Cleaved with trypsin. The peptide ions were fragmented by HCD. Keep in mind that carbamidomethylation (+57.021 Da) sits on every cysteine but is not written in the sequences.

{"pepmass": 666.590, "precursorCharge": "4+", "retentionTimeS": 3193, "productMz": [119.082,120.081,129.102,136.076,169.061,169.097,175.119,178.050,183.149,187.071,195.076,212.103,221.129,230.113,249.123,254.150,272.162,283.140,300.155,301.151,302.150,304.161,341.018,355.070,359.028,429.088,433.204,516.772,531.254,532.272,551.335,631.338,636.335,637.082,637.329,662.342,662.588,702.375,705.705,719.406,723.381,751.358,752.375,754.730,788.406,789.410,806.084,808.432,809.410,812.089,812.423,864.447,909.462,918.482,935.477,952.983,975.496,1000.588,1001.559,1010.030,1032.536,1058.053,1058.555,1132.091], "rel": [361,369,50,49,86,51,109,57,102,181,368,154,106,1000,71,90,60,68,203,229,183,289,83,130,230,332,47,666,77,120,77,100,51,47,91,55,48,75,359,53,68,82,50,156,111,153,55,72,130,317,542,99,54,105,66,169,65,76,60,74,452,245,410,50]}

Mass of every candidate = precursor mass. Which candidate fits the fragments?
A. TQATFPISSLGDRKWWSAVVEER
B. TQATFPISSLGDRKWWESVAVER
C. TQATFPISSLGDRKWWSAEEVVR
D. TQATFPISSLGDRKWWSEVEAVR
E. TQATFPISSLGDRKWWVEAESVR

Answer: A
How many b and y ions does each candidate match? 19 for A, 15 for B, 16 for C, 15 for D and 14 for E.

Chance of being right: 0.90
Ions assigned:
b2	230.11
y21+++ isotope	812.42
y18++ isotope	1058.56
immonium F	120.08
y18+++	705.71
y21+++	812.09
y2	304.16
y18++	1058.05
b3	301.15
y16++	952.98
y19+++	754.73
b2-H2O	212.10
y7	789.41
y13++	809.41
y4	532.27
y20+++	788.41
y1	175.12
internal TF-CO	221.13
y5	631.34
b5-H2O	531.25
y6	702.38
internal TF	249.12
b3-H2O	283.14
y11++	723.38
y8	975.50
precursor-NH3++++	662.34
y15++	909.46
y10-H2O++	636.34
precursor-NH3++++ isotope	662.59
y3	433.20